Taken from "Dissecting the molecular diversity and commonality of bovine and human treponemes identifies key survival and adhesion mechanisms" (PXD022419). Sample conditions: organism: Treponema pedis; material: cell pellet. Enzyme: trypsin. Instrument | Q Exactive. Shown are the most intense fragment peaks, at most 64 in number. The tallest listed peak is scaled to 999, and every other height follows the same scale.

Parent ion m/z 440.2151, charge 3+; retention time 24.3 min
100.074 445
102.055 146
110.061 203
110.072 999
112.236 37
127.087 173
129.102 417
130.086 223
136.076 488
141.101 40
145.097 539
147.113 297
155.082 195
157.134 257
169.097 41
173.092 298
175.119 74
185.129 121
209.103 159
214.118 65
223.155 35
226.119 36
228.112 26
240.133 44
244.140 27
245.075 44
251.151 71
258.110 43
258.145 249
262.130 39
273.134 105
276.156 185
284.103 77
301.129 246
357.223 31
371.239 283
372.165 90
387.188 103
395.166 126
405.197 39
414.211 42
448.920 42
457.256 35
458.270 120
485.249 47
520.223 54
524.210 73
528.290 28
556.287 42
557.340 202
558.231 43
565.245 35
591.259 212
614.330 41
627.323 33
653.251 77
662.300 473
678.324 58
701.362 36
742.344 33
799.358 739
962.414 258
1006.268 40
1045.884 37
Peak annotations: imm E at 102.055, imm H at 110.072, y1-H2O at 129.102, y1-NH3 at 130.086, imm Y at 136.076, a2 at 145.097, y1 at 147.113, b2-H2O at 155.082, internal-AL-CO at 157.134, b2 at 173.092, internal-AL at 185.129, internal-HA at 209.103, b3-H2O at 226.119, internal-DE at 245.075, internal-AAD at 258.110, y2-H2O at 258.145, internal-YH-CO at 273.134, y2 at 276.156, internal-YH at 301.129, internal-YHA at 372.165, y3-H2O at 387.188, internal-HAAD at 395.166, y3 at 405.197, internal-LYH at 414.211, internal-ALYH at 485.249, y4 at 520.223, y5 at 591.259, y6 at 662.300, y7 at 799.358, y8 at 962.414
Interpretation: ATALYHAADEEK - 99%
Mods: none
Chemical formula: C57H87N15O21
Theoretical neutral mass: 1317.6201 Da
Share of listed intensity explained: 73%
Cleavages seen: 9 of 11